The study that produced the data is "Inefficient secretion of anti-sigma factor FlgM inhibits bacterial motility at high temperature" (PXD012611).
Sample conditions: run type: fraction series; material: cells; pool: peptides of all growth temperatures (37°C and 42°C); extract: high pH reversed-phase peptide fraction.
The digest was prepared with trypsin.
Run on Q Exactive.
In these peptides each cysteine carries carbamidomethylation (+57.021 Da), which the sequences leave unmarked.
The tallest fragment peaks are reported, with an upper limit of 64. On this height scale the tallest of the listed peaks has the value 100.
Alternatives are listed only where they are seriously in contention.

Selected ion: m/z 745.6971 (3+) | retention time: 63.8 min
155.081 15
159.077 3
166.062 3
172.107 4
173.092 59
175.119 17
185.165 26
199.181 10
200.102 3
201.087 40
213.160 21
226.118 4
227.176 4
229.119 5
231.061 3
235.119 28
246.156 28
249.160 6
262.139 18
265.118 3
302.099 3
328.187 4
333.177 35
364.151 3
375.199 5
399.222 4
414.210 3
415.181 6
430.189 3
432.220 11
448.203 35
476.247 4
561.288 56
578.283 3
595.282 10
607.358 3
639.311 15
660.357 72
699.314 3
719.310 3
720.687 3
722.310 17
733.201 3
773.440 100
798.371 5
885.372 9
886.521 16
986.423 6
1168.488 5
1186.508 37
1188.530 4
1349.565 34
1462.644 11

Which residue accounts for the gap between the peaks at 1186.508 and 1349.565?
The gap equals 163.057 and corresponds to tyrosine (Y), which has a residue mass of 163.063.

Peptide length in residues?
20 residues in total.

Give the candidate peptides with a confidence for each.
AEYTPHVDTGDYIIVLN[+0.9840]ADK, probability 99%

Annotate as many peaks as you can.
{"262.139": "y(2)", "333.177": "y(3)", "448.203": "y(4)", "561.288": "y(5)", "660.357": "y(6)", "773.440": "y(7)", "886.521": "y(8)", "201.087": "b(2)", "364.151": "b(3)", "699.314": "b(6)", "798.371": "b(7)", "1186.508": "b(11)", "1349.565": "b(12)", "1462.644": "b(13)", "430.189": "y(4)-H2O", "1168.488": "b(11)-H2O", "173.092": "a(2)", "159.077": "int TG", "185.165": "int IV-CO", "199.181": "int II-CO", "213.160": "int IV", "227.176": "int II", "229.119": "int LN[+0.9840]", "235.119": "int PH", "265.118": "int YT", "302.099": "int N[+0.9840]AD", "328.187": "int VLN[+0.9840]", "399.222": "int VLN[+0.9840]A", "415.181": "int LN[+0.9840]AD"}

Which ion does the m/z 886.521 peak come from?
m/z 886.521 corresponds to y(8), i.e. the last 8 residues (IIVLNADK), charge 1+.

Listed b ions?
b2, b3, b6, b7, b11, b12 and b13.

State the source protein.
Large ribosomal subunit protein uL13 (rplM, P0AA12), residues 42 to 61.